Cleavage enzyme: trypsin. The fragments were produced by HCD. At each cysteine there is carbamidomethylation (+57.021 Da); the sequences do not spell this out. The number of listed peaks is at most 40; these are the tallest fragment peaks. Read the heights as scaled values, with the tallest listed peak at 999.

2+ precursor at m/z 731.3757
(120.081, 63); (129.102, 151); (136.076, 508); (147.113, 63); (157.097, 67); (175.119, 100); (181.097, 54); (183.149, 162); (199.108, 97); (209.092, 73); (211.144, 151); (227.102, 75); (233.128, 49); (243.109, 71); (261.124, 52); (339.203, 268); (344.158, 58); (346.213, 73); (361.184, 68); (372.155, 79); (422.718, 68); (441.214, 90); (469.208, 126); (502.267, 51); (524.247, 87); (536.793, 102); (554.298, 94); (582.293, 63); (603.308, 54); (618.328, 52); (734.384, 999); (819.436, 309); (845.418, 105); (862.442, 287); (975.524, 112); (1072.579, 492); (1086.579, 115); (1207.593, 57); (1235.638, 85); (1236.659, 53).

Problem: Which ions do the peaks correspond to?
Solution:
175.12: y1 +R
361.18: y3 +GE
524.25: y4 +Y
734.38: y6 +PI
862.44: y7 +Q
975.52: y8 +L
1072.58: y9 +P
536.79: y9^2+
1235.64: y10 +Y
618.33: y10^2+
227.10: b2 +EP
344.16: y3-17
845.42: y7-17
422.72: y7-18^2+
209.09: b2-18
372.16: b3-18
469.21: b4-18
582.29: b5-18
199.11: a2
183.15: internal PL-28
211.14: internal PL
233.13: internal PY-28
261.12: internal PY
339.20: internal PLQ
502.27: internal YPLQ
136.08: imm. Y

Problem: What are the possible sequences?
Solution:
  EPYPLQPIYGER: 99%